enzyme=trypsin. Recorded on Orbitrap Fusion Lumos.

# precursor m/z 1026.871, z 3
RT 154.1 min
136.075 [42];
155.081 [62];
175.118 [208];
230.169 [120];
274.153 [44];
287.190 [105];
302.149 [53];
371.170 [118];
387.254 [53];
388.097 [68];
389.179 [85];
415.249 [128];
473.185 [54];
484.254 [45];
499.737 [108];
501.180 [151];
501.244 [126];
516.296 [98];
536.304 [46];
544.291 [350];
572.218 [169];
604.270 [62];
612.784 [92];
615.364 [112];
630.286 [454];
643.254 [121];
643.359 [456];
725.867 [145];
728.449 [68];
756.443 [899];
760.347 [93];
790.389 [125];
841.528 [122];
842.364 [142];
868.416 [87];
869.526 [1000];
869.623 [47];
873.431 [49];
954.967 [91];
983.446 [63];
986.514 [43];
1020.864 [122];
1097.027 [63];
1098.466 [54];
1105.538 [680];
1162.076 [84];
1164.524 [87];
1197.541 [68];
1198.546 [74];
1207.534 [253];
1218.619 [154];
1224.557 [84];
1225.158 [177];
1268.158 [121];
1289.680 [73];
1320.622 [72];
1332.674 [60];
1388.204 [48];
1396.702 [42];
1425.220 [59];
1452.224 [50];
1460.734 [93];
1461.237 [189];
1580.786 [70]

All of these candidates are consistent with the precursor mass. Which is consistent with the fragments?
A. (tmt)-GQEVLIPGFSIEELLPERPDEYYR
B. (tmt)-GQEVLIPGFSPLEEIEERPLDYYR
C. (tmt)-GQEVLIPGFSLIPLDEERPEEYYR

Chosen: A ((tmt)-GQEVLIPGFSIEELLPERPDEYYR).

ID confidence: 99%
Peak labels: imm(Y) = 136.075, int PG = 155.081, y1 = 175.118, whole tag = 230.169, b1 = 287.190, int PGF = 302.149, a2 = 387.254, int PGFS = 389.179, b2 = 415.249, y7^2 = 499.737, y3 = 501.244, a3 = 516.296, b3 = 544.291, y9-NH3^2 = 604.270, y9^2 = 612.784, a4 = 615.364, y4 = 630.286, b4 = 643.359, y11^2 = 725.867, a5 = 728.449, b5 = 756.443, y12^2 = 790.389, a6 = 841.528, y6 = 842.364, b6 = 869.526, y15^2 = 954.967, prec-H2O^3 = 1020.864, y18-NH3^2 = 1097.027, y18^2 = 1105.538, y19^2 = 1162.076, y9-NH3 = 1207.534, y20^2 = 1218.619, y9 = 1224.557, b20^2 = 1225.158, y21^2 = 1268.158, b21^2 = 1289.680, y10-NH3 = 1320.622, y22^2 = 1332.674, y23-NH3^2 = 1388.204, y23^2 = 1396.702